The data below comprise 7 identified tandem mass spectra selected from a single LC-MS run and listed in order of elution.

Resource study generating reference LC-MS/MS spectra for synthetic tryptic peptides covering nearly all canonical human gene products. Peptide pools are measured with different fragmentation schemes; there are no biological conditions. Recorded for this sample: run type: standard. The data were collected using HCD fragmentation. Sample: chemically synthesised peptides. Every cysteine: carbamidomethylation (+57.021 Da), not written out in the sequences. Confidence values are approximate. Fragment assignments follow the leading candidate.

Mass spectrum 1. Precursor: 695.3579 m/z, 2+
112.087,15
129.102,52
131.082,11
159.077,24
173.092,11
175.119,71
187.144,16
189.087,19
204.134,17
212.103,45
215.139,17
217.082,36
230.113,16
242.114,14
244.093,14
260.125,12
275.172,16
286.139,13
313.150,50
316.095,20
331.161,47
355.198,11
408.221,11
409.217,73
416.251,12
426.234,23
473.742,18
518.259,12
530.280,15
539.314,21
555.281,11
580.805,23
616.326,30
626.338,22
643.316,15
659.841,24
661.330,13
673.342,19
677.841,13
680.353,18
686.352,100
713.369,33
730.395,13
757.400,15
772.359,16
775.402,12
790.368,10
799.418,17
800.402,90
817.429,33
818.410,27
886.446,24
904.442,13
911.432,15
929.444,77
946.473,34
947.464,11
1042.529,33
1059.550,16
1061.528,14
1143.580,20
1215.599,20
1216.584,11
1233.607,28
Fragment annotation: immonium R-NH3 at 112.087; a2 at 131.082; b2 at 159.077; internal AT at 173.092; y1 at 175.119; internal TL-CO at 187.144; internal ES-CO at 189.087; b3-H2O at 212.103; internal TL at 215.139; internal ES at 217.082; b3 at 230.113; internal SGP at 242.114; internal SAT at 260.125; b4-H2O at 313.150; b4 at 331.161; y8^2+ at 409.217; b5-H2O at 426.234; y9^2+ at 473.742; y10^2+ at 530.280; b6-H2O at 555.281; y11^2+ at 580.805; y12^2+ at 616.326; y6-NH3 at 626.338; y13^2+ at 659.841; prec-H2O^2+ at 686.352; y7-NH3 at 713.369; y7 at 730.395; y8-H2O at 799.418; y8-NH3 at 800.402; y8 at 817.429; y9-NH3 at 929.444; y9 at 946.473; y10-NH3 at 1042.529; y10 at 1059.550; y11-NH3 at 1143.580; b13 at 1215.599
Likeliest peptide: ASATLESSSGPARR
ID confidence: confident
Theoretical neutral mass: 1388.7008 Da

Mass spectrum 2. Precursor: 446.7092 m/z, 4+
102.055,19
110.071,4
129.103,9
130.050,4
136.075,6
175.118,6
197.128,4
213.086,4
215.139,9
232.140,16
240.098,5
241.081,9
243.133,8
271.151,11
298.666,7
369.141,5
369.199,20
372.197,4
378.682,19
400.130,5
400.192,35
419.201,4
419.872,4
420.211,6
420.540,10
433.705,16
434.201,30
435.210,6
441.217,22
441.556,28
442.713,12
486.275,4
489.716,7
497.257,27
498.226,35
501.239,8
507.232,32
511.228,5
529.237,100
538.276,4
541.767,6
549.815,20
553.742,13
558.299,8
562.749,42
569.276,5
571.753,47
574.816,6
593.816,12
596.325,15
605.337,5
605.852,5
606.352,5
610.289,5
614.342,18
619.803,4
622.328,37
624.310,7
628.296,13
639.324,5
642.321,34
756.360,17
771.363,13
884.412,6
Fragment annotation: immonium E at 102.055; immonium H at 110.071; y1 at 175.118; internal EL-CO at 215.139; y2 at 232.140; internal EL at 243.133; b2 at 271.151; y5^2+ at 298.666; y3 at 369.199; a3 at 372.197; y6^2+ at 378.682; b3 at 400.192; y10^3+ at 419.201; y7-NH3^2+ at 434.201; y7^2+ at 442.713; y4 at 497.257; y8-H2O^2+ at 498.226; a4 at 501.239; y8^2+ at 507.232; b4-H2O at 511.228; b4 at 529.237; y9-H2O^2+ at 562.749; y9^2+ at 571.753; y5 at 596.325; b5-H2O at 624.310; y10^2+ at 628.296; b5 at 642.321; y6 at 756.360; b6 at 771.363; y7 at 884.412
Likeliest peptide: RNEELEEQCVQHGR
ID confidence: confident
Theoretical neutral mass: 1782.8067 Da

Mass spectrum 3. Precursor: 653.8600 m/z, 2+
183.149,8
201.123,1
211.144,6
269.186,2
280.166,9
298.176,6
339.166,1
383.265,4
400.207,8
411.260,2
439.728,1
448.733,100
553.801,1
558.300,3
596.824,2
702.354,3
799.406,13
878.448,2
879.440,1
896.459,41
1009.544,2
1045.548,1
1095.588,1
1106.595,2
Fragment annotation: internal PL-CO at 183.149; b2 at 201.123; internal PL at 211.144; b3-H2O at 280.166; b3 at 298.176; internal PPGS at 339.166; a4 at 383.265; y9^2+ at 400.207; b4 at 411.260; y10-H2O^2+ at 439.728; y10^2+ at 448.733; y12^2+ at 553.801; y6 at 558.300; y8 at 702.354; y9 at 799.406; y10-H2O at 878.448; y10-NH3 at 879.440; y10 at 896.459; y11 at 1009.544; y12 at 1106.595
Likeliest peptide: LSPLPPGSPGSAAR
ID confidence: fairly confident
Theoretical neutral mass: 1305.7041 Da

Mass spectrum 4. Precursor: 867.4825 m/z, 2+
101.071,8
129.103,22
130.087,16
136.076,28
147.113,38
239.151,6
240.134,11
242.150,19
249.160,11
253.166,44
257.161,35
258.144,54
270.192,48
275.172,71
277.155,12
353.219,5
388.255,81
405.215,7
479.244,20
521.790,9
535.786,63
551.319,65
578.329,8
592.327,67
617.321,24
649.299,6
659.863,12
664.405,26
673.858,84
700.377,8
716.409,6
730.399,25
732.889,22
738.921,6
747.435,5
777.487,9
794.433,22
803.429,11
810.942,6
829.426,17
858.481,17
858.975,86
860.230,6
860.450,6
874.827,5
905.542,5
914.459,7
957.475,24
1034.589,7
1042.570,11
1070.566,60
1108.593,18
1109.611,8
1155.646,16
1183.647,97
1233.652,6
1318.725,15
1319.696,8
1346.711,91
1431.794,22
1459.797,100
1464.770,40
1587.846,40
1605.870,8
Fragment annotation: immonium Q at 101.071; y1-H2O at 129.103; y1-NH3 at 130.087; immonium Y at 136.076; y1 at 147.113; internal QI at 242.150; internal LY-CO at 249.160; b2-NH3 at 253.166; y2-H2O at 257.161; y2-NH3 at 258.144; b2 at 270.192; y2 at 275.172; internal LY at 277.155; y3 at 388.255; internal YLQ at 405.215; b8^2+ at 479.244; b9^2+ at 535.786; y4 at 551.319; b10^2+ at 592.327; y5 at 664.405; b11^2+ at 673.858; b6 at 700.377; b12^2+ at 730.399; y12^2+ at 732.889; y6 at 777.487; b13^2+ at 794.433; y13^2+ at 810.942; b7 at 829.426; prec-H2O^2+ at 858.481; prec-NH3^2+ at 858.975; y7 at 905.542; b8 at 957.475; y8 at 1034.589; a9 at 1042.570; b9 at 1070.566; a10 at 1155.646; b10 at 1183.647; b11 at 1346.711; a12 at 1431.794; b12 at 1459.797; y12 at 1464.770; b13 at 1587.846
Likeliest peptide: IRPGFEEQILYLQK
ID confidence: confident
Theoretical neutral mass: 1732.9512 Da

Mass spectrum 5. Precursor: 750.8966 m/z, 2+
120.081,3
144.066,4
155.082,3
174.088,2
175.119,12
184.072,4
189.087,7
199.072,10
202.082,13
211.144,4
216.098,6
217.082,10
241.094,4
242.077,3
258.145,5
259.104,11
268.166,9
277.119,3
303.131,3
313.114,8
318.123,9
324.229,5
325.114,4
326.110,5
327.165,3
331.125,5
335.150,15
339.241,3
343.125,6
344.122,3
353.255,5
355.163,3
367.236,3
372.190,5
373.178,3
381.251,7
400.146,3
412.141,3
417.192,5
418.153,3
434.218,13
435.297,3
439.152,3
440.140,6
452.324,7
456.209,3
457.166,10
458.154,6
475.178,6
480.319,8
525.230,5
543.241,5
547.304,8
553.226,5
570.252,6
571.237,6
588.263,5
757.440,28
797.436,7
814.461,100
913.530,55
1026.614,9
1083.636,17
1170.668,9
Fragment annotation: internal GP at 155.082; internal NS-CO at 174.088; y1 at 175.119; internal NS-H2O at 184.072; a2 at 189.087; b2-H2O at 199.072; internal NS at 202.082; internal PL at 211.144; internal TN at 216.098; b2 at 217.082; internal NSG-H2O at 241.094; internal SGL at 258.145; internal NSG at 259.104; internal GPL at 268.166; a3 at 303.131; b3-H2O at 313.114; y2-NH3 at 318.123; internal PLL at 324.229; b3 at 331.125; y2 at 335.150; internal LVGP at 367.236; internal NSGL at 372.190; internal GPLL at 381.251; b4-H2O at 400.146; y3-NH3 at 417.192; b4 at 418.153; y3 at 434.218; b5-H2O at 457.166; b5-NH3 at 458.154; b5 at 475.178; y4 at 547.304; b6-H2O at 570.252; b6-NH3 at 571.237; b6 at 588.263; y6 at 757.440; y7-NH3 at 797.436; y7 at 814.461; y8 at 913.530; y9 at 1026.614; y10 at 1083.636; y11 at 1170.668
Likeliest peptide: DTNSGLVGPLLVCR
ID confidence: confident
Theoretical neutral mass: 1499.7766 Da

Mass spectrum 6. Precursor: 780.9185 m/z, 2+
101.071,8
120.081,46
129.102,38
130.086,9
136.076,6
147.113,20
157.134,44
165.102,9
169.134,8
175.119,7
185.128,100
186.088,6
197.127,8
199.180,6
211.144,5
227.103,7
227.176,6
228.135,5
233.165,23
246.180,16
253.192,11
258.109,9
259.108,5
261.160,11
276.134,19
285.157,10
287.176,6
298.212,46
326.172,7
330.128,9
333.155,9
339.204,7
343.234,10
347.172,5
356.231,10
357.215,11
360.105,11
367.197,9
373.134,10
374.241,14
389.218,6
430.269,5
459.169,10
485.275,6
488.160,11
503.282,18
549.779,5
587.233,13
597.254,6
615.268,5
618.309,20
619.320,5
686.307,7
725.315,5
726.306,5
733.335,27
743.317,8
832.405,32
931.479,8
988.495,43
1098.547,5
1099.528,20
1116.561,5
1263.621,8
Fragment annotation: immonium Q at 101.071; immonium F at 120.081; y1-H2O at 129.102; y1-NH3 at 130.086; y1 at 147.113; a2 at 157.134; b2 at 185.128; internal QG at 186.088; internal LL-CO at 199.180; internal LL at 227.176; internal QV at 228.135; internal LF-CO at 233.165; y2 at 246.180; internal EQ at 258.109; internal LF at 261.160; internal FQ at 276.134; internal QGV at 285.157; b3 at 298.212; internal VDD at 330.128; internal FQG at 333.155; y3-H2O at 356.231; y3-NH3 at 357.215; internal DDE at 360.105; internal DEQ at 373.134; y3 at 374.241; internal LFQ at 389.218; internal VDDE at 459.169; y4-H2O at 485.275; internal DDEQ at 488.160; y4 at 503.282; y10-H2O^2+ at 549.779; y5 at 618.309; y6 at 733.335; y7 at 832.405; y8 at 931.479; y9 at 988.495; y10-H2O at 1098.547; y10-NH3 at 1099.528; y10 at 1116.561; y11 at 1263.621
Likeliest peptide: ALLFQGVVDDEQVK
ID confidence: confident
Theoretical neutral mass: 1559.8195 Da

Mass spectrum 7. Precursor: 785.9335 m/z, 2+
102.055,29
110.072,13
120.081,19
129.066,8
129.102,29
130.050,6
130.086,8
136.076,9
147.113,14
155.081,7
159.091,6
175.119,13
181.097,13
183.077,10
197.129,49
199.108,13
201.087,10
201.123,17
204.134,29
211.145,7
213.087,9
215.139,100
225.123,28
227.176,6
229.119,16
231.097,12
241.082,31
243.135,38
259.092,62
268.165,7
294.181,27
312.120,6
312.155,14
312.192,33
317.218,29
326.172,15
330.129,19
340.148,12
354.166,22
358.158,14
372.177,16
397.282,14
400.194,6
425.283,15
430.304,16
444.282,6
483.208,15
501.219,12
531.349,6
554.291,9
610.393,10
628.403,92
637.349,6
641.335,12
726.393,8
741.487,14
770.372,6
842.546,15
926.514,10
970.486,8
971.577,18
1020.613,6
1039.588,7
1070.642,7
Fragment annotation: a1 at 102.055; y1-H2O at 129.102; y1-NH3 at 130.086; y1 at 147.113; internal PT-H2O at 181.097; internal PT at 199.108; internal EV-CO at 201.123; y2 at 204.134; internal LP at 211.145; internal ET-H2O at 213.087; a2 at 215.139; b2-H2O at 225.123; internal LL at 227.176; internal EV at 229.119; internal ET at 231.097; internal EE-H2O at 241.082; b2 at 243.135; internal EE at 259.092; internal TLP-H2O at 294.181; internal TLP at 312.192; y3 at 317.218; internal EEV-H2O at 340.148; b3-H2O at 354.166; internal EEV at 358.158; b3 at 372.177; y4 at 430.304; b4-H2O at 483.208; b4 at 501.219; y5 at 531.349; y6-H2O at 610.393; y6 at 628.403; y7 at 741.487; y9 at 971.577; y10 at 1070.642
Likeliest peptide: EIEEVETLPTLLGK
ID confidence: confident
Theoretical neutral mass: 1569.8502 Da